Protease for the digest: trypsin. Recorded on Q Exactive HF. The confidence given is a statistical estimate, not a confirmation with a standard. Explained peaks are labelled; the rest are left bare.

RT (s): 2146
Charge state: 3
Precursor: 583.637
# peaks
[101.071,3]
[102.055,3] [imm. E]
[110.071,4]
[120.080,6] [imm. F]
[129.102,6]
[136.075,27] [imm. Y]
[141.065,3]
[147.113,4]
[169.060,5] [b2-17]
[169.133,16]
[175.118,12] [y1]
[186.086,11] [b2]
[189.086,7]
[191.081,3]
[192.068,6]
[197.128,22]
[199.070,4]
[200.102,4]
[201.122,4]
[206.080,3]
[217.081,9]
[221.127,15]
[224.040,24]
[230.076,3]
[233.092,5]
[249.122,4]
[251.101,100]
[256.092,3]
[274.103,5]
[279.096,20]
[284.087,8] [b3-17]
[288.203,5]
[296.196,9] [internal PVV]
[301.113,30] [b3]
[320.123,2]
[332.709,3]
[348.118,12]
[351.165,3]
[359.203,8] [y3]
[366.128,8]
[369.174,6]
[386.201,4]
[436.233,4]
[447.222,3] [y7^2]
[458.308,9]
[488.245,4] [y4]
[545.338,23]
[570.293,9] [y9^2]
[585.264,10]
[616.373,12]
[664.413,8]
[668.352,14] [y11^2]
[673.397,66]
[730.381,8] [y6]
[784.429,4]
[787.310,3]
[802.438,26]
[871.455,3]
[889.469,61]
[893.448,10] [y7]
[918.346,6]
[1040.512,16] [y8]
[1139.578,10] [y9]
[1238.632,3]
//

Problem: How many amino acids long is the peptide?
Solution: Its length is 15 residues.

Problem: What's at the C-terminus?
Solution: R, that is, arginine.

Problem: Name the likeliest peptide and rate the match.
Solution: ANDIPVVFYNKEPSR
Confidence in the match: 99%
Apparently also in the isolation window: DYSEGASGLLR, charge 2, m/z 584.28; its peaks: 279.096 = b2; 288.203 = y2; 366.128 = b3; 458.308 = y4; 545.338 = y5; 616.373 = y6; 673.397 = y7; 802.438 = y8; 889.469 = y9